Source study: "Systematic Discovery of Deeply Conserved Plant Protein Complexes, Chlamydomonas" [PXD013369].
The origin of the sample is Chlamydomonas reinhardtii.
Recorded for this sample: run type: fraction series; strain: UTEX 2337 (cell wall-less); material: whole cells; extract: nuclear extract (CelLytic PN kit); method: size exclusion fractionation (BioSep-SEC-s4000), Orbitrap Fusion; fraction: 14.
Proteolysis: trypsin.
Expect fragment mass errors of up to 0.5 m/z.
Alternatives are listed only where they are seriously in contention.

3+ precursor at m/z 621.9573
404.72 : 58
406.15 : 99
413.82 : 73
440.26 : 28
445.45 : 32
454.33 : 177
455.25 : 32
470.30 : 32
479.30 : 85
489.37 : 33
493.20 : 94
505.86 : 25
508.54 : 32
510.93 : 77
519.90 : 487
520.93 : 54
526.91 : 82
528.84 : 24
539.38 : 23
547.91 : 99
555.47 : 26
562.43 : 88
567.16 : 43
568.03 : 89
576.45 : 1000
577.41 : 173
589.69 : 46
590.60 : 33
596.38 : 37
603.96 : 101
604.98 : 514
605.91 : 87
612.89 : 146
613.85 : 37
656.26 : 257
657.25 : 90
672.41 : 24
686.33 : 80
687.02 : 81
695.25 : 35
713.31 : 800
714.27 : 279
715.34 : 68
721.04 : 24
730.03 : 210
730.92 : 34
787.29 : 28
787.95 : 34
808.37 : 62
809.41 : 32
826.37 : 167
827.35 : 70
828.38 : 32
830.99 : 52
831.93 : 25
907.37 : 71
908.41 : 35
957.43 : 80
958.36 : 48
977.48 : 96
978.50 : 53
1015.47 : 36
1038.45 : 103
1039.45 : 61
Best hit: AVHGDAQEVMLGYSDSGK
ID confidence: confident, 99%
Mods: none
Molecular formula: C78H122N22O29S
Theoretical neutral mass: 1862.8469 Da
Precursor mass error: +1.7 ppm
Matched intensity: 67%
Backbone bonds with an ion: 9 of 17
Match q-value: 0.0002
Residues the ladder does not order: A1-E8, G17-K18
Ions assigned:
576.45,b11++
713.31,y7
604.98,b12++
519.90,b10++
714.27,y7 isotope
656.26,y6
730.03,b14++
454.33,b9++
826.37,y8
1038.45,b10
406.15,y4
493.20,y5
479.30,y9++
957.43,y9
686.33,b13++
907.37,b9
827.35,y8 isotope
830.99,b16++
958.36,y9 isotope
695.25,y7-H2O
908.41,b9 isotope
787.29,b15++
528.84,y10++